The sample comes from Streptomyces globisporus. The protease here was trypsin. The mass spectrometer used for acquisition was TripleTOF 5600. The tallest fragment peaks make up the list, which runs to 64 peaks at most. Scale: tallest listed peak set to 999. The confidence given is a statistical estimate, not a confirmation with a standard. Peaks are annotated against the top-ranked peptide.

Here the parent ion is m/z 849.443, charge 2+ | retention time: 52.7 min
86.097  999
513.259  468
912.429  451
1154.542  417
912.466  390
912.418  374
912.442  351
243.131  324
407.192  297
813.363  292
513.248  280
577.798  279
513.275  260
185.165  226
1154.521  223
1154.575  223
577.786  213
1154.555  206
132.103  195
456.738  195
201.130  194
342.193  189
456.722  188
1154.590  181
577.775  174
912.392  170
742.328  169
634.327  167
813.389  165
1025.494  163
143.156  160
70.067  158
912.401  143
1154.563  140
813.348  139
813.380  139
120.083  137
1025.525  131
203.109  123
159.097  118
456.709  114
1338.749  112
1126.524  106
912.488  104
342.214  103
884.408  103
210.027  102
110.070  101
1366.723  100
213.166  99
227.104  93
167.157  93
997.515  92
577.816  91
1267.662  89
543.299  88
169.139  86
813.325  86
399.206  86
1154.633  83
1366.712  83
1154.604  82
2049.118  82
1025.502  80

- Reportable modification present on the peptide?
  None.

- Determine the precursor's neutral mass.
  Using (m/z − 1.00728) × 2, the mass is 1696.871 Da.

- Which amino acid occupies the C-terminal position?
  Leucine or isoleucine, symbol L/I.

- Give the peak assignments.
  y1 +L	132.103
b7	742.328
b8 +A	813.363
b8^2	407.192
b9 +V	912.442
b9^2	456.722
b10 +I	1025.525
b10^2	513.259
b11 +E	1154.563
b11^2	577.786
b12 +L	1267.662
b12^2	634.327
b13 +V	1366.712
internal PMAV	399.206
imm(P)	70.067
imm(L/I)	86.097

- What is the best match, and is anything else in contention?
  RGDNAPMAVIELVEAL
Assignment confidence: 99%